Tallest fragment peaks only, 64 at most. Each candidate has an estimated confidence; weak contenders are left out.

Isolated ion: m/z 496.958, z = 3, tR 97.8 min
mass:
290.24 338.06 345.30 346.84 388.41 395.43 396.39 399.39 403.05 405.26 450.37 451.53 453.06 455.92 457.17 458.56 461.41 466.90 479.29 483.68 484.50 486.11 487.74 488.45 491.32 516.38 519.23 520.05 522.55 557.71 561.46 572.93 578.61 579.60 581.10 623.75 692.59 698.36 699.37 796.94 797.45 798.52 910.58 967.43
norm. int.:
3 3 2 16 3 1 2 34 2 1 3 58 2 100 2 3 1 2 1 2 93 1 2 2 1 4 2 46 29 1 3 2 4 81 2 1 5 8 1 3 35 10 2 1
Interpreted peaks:
y1	451.53
y2	522.55
y3	579.60
y3(2+)	290.24
y4	692.59
y4(2+)	346.84
b3	698.36
b4	797.45
b4(2+)	399.39
b5	910.58
b5(2+)	455.92
b6(2+)	484.50
b7(2+)	520.05
y3-H2O	561.46
b3 M+1	699.37
b4 M+1	798.52
Putative IDs:
#1 (+304.21)-MMMVLGAK(+304.21) - firm, 99%
Elemental formula: C53[13C]14H119N11[15N]4O15S3
Calculated mass: 1487.8523 Da
Intensity explained: 90%
Protein's organism: Mus musculus
Observed mass: 1487.852 Da

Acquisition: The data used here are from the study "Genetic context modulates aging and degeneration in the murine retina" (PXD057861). Derived from Mus musculus. Sample conditions: material: retina; mixed conditions: nine mouse strains at 4, 12 and 18 months, both sexes, plus pooled carrier channel. Proteolysis was carried out with trypsin. Data were collected with CID fragmentation on Orbitrap Eclipse. Fragment masses are of low resolution, good to about 0.5 m/z.